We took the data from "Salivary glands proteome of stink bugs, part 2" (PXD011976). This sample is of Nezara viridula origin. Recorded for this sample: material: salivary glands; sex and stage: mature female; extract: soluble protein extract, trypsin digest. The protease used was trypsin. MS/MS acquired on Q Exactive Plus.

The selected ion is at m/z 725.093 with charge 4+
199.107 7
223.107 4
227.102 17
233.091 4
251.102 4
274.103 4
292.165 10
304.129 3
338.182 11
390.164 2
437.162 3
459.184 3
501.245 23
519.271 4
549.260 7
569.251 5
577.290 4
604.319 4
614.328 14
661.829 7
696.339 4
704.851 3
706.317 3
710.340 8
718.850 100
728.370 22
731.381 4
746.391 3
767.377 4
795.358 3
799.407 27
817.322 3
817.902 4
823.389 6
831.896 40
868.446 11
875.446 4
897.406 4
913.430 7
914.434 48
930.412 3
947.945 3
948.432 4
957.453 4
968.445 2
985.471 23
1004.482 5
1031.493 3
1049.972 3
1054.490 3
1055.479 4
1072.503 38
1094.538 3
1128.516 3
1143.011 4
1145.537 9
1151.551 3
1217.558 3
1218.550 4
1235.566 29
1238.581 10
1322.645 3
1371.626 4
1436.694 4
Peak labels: int PE-CO (199.107); int YS-CO (223.107); int PE (227.102); int YS-H2O (233.091); int YS (251.102); int SAD (274.103); b2 (292.165); y2 (338.182); int PEY (390.164); int YSAD (437.162); y3 (501.245); int PEIDN (569.251); b10^2 (604.319); y4 (614.328); b11^2 (661.829); b12-NH3^2 (710.340); b12^2 (718.850); y5 (728.370); b6 (731.381); b13^2 (767.377); y6 (799.407); b14-NH3^2 (823.389); b14^2 (831.896); b7 (868.446); y7-NH3 (897.406); b15^2 (913.430); y7 (914.434); b16-H2O^2 (947.945); b16-NH3^2 (948.432); y8-NH3 (968.445); y8 (985.471); b18^2 (1049.972); y9-H2O (1054.490); y9-NH3 (1055.479); y9 (1072.503); b9 (1094.538); y10-H2O (1217.558); y10-NH3 (1218.550); y10 (1235.566); b11 (1322.645); b12 (1436.694)
Top hit: YKGPWVHPEIDNPEYSADANLYYR (prob. 99%)
PTMs: none
Formula: C134H185N33O40
Backbone bonds with an ion: 17 of 23
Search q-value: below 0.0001
Protein: Calreticulin (NEZAVI_LOCUS5343, A0A9P0E6S3)
Location: 282-305